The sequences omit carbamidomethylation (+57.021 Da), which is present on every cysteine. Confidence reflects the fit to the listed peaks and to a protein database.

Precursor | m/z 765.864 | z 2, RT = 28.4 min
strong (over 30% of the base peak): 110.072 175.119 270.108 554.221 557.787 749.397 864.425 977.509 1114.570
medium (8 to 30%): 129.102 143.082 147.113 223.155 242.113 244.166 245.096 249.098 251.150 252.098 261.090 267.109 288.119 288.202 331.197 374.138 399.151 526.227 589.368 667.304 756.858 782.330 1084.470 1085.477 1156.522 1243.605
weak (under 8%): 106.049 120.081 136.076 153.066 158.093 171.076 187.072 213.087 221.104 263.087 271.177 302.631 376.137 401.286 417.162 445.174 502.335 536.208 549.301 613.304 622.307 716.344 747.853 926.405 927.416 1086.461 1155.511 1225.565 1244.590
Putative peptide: (ac)-GSTEHLDCSTLLR (0.99)
Chemical formula: C62H103N19O24S; Intensity explained: 72%; Backbone bonds with an ion: 12 of 12; Protein: Tegumental antigen (EmuJ_001001400, A0A068YJ49); Location: 2-14; Protein's organism: Echinococcus multilocularis; Neutral mass: 1529.713 Da; Residues whose order the peaks leave open: none
Peak assignments:
immonium H	110.072
y1-NH3	158.093
y1	175.119
b2	187.072
internal HL-CO	223.155
internal EH-H2O	249.098
internal HL	251.150
internal EH	267.109
b3-H2O	270.108
y2-NH3	271.177
b3	288.119
y2	288.202
b4-H2O	399.151
y3	401.286
b4	417.162
y4	502.335
a5	526.227
b5-H2O	536.208
b5	554.221
y9 2+	557.787
y5	589.368
y10-H2O 2+	613.304
y10 2+	622.307
b6	667.304
y12 2+	716.344
y6	749.397
prec-H2O 2+	756.858
b7	782.330
y7	864.425
y8	977.509
y9	1114.570
y10	1243.605

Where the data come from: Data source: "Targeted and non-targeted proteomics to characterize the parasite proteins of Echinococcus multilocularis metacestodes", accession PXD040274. organism=Echinococcus multilocularis. Recorded for this sample: material: metacestode vesicle tissue; method: nanoLC C18, Q Exactive, data-dependent label-free. Proteins were subjected to digestion with trypsin. How were the ions fragmented? By HCD.